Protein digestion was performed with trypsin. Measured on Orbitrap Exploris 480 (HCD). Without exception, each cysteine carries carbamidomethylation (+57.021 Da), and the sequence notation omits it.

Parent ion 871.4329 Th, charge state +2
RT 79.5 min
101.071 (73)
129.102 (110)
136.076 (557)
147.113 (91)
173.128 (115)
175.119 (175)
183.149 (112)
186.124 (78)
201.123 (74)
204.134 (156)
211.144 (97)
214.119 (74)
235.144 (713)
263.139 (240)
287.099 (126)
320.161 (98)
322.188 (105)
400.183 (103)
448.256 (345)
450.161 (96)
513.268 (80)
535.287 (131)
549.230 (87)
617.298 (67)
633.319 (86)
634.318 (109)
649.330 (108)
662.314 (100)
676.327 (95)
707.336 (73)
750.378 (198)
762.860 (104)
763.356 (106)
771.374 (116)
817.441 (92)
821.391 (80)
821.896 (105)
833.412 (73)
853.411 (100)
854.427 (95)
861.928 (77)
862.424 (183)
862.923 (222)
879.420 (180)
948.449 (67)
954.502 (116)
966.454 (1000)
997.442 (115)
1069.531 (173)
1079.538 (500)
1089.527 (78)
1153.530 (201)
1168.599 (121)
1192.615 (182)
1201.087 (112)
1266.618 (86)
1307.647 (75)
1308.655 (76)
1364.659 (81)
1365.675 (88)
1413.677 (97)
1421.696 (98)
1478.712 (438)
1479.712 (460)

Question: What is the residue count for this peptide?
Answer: It has 15 residues.

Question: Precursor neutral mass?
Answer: M = (m/z − 1.00728) × 2 = 1740.851 Da.

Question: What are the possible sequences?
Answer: SIQNMVDHALTIEDR
Probability: 95%
Not ruled out: nothing close

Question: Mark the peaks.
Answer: 101.07: immonium Q | 173.13: a2 | 175.12: y1 | 201.12: b2 | 633.32: y5 | 707.34: y12^2 | 762.86: y13-17^2 | 763.36: y13-17^2 M+1 | 771.37: y13^2 | 817.44: y7 | 862.42: parent-18^2 | 862.92: parent-17^2 | 954.50: y8 | 1069.53: y9 | 1168.60: y10 | 1413.68: y12
Apparently also in the isolation window: VYGGGDLLSETNSPFGK [z=2] - 147.11: y1 | 204.13: y2 | 263.14: b2 | 320.16: b3 | 448.26: y4 | 535.29: y5 | 549.23: b6 | 649.33: y6 | 662.31: b7 | 750.38: y7 | 879.42: y8 | 966.45: y9 | 1079.54: y10 | 1192.62: y11 | 1307.65: y12 | 1421.70: y14 | 1478.71: y15